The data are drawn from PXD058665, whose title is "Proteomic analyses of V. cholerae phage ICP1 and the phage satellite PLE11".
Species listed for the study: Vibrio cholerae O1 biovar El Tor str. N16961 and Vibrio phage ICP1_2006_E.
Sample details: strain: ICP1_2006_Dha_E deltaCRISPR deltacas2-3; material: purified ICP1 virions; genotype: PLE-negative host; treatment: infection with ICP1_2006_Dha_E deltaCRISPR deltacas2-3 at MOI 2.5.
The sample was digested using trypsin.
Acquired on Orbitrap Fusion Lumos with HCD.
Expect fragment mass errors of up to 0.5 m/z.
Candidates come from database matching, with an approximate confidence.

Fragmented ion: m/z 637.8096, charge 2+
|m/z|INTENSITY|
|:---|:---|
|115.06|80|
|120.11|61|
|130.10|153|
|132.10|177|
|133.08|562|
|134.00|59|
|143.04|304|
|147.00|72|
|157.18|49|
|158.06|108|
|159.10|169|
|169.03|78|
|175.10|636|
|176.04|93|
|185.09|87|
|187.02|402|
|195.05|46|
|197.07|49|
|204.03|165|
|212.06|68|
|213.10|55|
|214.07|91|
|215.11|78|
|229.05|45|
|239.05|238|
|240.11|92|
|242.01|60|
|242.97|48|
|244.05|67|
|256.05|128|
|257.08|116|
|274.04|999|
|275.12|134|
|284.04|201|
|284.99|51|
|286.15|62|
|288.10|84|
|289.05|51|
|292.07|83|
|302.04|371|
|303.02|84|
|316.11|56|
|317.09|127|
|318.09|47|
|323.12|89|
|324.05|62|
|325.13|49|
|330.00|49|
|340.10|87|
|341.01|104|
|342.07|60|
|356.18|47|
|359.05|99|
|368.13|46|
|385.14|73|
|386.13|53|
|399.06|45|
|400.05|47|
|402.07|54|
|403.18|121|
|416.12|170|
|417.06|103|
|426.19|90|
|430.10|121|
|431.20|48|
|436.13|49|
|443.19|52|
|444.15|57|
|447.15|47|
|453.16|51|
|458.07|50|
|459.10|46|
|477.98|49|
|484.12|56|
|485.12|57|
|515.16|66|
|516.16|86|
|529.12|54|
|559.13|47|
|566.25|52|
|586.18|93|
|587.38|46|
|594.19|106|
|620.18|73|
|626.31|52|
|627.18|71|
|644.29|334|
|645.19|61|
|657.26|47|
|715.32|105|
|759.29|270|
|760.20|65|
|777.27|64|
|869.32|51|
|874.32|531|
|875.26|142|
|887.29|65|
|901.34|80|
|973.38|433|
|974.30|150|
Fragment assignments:
175.10,y1 +R
403.18,y3 +EV
644.29,y5 +QI
759.29,y6 +D
874.32,y7 +D
973.38,y8 +V
302.04,b2 +DW
158.06,y1-NH3
256.05,y2-H2O
385.14,y3-H2O
626.31,y5-H2O
284.04,b2-H2O
274.04,a2 or y2
516.16,b4 or y4
159.10,imm. W
645.19,y5 isotope
760.20,y6 isotope
875.26,y7 isotope
974.30,y8 isotope
Candidates:
1. DWVDDQIEVR, 99%
Modifications: none | Calculated mass: 1273.5939 Da | Precursor error: +8.4 ppm | Source protein: Conserved structural protein (ORF84, F1D1A6) | Measured neutral mass: 1273.605 Da | Order not fixed by the main ion series: D1-W2, Q6-I7, E8-V9